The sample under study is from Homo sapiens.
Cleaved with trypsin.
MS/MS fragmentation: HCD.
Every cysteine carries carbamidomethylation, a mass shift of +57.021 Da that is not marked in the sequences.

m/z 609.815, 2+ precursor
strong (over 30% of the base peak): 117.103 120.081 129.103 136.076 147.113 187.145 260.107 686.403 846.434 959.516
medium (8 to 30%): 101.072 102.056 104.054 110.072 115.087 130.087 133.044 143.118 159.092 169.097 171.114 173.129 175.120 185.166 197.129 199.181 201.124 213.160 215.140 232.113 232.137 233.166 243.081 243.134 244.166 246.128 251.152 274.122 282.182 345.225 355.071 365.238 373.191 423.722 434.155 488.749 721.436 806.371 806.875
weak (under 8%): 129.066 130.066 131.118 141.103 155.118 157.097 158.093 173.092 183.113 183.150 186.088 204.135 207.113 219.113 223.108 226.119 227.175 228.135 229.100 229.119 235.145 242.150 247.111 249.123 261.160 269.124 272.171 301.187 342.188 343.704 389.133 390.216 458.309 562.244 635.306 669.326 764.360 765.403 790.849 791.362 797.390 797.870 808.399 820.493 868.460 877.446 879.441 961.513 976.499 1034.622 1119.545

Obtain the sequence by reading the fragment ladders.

Precursor neutral mass is 1217.615 Da (m/z 609.815, charge state 2+).

Beginning at water plus a proton (19.018), read the y ions from the C-terminus:
y1 175.120: +156.102 = R
y2 232.137: +57.017 = G
y3 345.225: +113.088 = L/I
y4 458.309: +113.084 = L/I
y6 686.403: +228.094 = a gap consistent with D + L/I, or E + V, or M + P, or N + N
y7 846.434: +160.031 = C(+57.02)
y8 959.516: +113.082 = L/I
y9 1119.545: +160.029 = C(+57.02)
Gap between the last y ion and the whole peptide (MH+): 99.08 = V

b series (read from the N-terminus; start 1.007, a proton):
b2 260.107: +259.100 = a gap consistent with C(+57.02) + V, or M + Q
b3 373.191: +113.084 = L/I

Sequence with mass gaps: VCLC[gap 228.094]LLGR. Leu and Ile weigh the same, so both are written L.

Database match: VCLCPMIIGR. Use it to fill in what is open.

Gap 228.094 -> PM (228.093)
The peptide's calculated mass is 1217.608 Da.

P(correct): 0.99
Peak assignments: 175.120 is y1, 232.137 is y2, 345.225 is y3, 458.309 is y4, 686.403 is y6, 343.704 is y6^2, 846.434 is y7, 423.722 is y7^2, 959.516 is y8, 1119.545 is y9, 260.107 is b2, 373.191 is b3, 158.093 is y1-17, 232.113 is a2, 389.133 is int(CPM), 434.155 is int(CLC), 104.054 is Imm-M, 133.044 is Imm-C(cam)